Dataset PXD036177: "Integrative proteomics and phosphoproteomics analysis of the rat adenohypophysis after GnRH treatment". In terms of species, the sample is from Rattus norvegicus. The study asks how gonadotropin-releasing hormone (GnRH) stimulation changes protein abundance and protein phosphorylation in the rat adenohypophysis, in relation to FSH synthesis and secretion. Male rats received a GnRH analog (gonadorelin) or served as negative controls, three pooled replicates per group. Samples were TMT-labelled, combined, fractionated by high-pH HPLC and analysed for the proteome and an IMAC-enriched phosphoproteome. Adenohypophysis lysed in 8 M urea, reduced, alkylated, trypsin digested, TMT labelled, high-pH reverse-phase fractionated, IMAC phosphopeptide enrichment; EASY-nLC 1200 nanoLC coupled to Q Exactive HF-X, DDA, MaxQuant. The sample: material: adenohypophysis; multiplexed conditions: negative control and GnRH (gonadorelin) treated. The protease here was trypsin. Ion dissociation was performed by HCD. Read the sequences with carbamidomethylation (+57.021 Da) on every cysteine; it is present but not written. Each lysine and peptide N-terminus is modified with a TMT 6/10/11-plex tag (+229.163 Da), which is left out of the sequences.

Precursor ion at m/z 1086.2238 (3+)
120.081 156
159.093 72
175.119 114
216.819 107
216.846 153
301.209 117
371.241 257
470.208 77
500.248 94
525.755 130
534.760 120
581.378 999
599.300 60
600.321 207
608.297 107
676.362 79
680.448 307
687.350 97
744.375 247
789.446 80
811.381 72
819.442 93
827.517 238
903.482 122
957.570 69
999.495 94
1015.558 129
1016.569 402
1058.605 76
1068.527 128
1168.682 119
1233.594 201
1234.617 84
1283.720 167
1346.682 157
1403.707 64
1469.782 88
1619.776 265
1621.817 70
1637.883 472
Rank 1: APSDSGPGTSFLGSEPAWDNNLFVPLPVR
Conf.: almost certain
Mods: only the fixed ones; Molecular formula: C145[13C]4H223N36[15N]O45; Mass error: +2.8 ppm; Cleavages seen: 17 of 28; Source protein: Phytanoyl-CoA dioxygenase domain-containing protein 1 (Phyhd1, Q5BJP9); Residues: 205-233
Annotated peaks: 581.38 y5; 1637.88 y14; 680.45 y6; 1619.78 b15; 371.24 y3; 744.38 b6; 827.52 y7; 600.32 b4; 1233.59 b11; 1283.72 y11; 1346.68 b12; 120.08 immonium F; 1068.53 b10-H2O; 1168.68 y10; 301.21 b1; 175.12 y1; 687.35 b5; 999.50 b9; 819.44 y14 2+; 1469.78 y12; 470.21 internal PAWD; 159.09 immonium W; 1403.71 b13